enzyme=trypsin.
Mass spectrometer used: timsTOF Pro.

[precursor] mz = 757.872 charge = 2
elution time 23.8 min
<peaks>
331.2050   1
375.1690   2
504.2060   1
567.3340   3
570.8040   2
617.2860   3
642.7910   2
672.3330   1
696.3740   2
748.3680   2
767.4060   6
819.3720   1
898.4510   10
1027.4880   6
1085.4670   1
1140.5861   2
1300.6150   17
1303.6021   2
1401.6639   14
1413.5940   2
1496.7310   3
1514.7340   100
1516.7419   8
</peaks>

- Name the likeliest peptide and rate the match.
    ITC[+57.0215]LEMAEHVGVR | 0.99

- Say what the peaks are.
  331.2050	y3
375.1690	b3
504.2060	int(TC[+57.0215]LE)
567.3340	y5
570.8040	y10^2
617.2860	b5
696.3740	y6
767.4060	y7
819.3720	b7
898.4510	y8
1027.4880	y9
1085.4670	b9
1140.5861	y10
1300.6150	y11
1401.6639	y12
1514.7340	p

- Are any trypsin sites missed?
  No, none.